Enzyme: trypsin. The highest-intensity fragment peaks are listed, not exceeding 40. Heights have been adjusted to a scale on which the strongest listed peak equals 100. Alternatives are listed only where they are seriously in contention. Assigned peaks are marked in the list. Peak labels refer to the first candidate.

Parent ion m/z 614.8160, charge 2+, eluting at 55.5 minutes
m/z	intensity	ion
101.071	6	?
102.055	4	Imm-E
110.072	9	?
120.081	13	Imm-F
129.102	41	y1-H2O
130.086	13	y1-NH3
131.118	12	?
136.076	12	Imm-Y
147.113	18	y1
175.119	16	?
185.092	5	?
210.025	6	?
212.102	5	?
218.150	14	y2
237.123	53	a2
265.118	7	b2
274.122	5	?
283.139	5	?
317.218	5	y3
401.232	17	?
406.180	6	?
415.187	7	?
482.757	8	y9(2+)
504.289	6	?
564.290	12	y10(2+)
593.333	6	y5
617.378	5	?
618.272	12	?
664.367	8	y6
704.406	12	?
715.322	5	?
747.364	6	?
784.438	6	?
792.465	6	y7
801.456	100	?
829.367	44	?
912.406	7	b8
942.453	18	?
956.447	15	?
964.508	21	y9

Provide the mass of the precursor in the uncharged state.
Computed: 1227.617 Da. Method: (m/z − 1.00728) × 2.

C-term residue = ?
Lysine [K].

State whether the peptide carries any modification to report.
No modifications to list.

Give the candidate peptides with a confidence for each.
{"TYGDKAFEVAK": "confident"}

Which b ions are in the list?
b2 and b8.

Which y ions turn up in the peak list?
y1, y2, y3, y5, y6, y7, y9 and y10.

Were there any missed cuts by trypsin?
After K5; 1 in total.

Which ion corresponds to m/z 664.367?
m/z 664.367 is assigned as y6, that is, the last 6 residues (AFEVAK), charge 1+.